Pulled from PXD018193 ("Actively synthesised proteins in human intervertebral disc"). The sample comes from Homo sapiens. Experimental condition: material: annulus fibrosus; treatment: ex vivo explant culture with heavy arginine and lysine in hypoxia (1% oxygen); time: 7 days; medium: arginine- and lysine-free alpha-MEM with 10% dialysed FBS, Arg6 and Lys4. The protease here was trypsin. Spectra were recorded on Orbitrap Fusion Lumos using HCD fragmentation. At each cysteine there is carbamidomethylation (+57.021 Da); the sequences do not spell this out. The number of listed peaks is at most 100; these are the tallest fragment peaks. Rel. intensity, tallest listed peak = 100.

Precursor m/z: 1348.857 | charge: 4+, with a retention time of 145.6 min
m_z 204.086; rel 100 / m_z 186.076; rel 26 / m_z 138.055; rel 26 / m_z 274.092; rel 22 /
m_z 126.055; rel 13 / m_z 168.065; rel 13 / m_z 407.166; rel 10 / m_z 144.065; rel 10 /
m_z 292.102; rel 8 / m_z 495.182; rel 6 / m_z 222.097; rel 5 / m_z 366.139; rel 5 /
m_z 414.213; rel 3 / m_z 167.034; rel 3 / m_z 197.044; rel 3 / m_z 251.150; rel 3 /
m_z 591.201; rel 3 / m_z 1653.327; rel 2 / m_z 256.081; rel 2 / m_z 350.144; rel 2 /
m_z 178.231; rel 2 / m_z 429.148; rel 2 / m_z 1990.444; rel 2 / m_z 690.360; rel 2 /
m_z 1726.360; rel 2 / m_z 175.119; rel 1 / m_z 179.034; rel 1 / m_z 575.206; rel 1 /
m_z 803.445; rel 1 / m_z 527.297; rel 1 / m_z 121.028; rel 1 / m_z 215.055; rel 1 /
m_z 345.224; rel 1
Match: none found